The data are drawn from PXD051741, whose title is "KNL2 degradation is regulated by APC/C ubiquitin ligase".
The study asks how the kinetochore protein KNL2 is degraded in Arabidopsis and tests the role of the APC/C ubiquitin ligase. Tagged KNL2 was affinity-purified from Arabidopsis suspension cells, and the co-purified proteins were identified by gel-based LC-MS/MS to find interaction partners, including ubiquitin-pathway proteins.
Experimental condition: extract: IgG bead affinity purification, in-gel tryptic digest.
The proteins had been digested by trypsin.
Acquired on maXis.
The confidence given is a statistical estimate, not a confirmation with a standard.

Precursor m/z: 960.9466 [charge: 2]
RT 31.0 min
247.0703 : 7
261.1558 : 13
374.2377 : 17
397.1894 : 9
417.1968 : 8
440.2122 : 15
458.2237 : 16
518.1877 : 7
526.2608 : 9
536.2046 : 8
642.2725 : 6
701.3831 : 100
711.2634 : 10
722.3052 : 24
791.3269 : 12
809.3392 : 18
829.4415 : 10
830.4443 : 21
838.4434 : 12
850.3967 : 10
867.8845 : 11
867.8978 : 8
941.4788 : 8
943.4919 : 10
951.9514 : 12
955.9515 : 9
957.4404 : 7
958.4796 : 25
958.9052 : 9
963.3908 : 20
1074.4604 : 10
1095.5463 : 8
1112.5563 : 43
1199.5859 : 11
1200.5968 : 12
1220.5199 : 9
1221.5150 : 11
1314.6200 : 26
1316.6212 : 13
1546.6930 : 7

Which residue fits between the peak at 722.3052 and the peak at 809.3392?
Taking the difference yields 87.0340, in agreement with serine (S), residue mass 87.0320.

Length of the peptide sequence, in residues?
18 residues.

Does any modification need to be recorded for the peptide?
No modification to report.

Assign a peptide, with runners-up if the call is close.
SVTSTMDSPDAQPTELNK (firm)

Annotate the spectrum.
- y2, 261.1558
- y3, 374.2377
- b5-H2O, 458.2237
- y6, 701.3831
- b7, 722.3052
- b8-H2O, 791.3269
- b8, 809.3392
- y7, 829.4415
- y16++, 867.8978
- prec-H2O++, 951.9514
- y10-NH3, 1095.5463
- y10, 1112.5563
- y11, 1199.5859
- y11 M+1, 1200.5968
- b12, 1220.5199
- b12 M+1, 1221.5150
- y12, 1314.6200
- y14, 1546.6930

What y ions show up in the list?
y2, y3, y6, y7, y10, y11, y12, y14 and y16.

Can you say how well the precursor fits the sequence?
The deviation from the calculated m/z of 960.9464 is +0.2 ppm.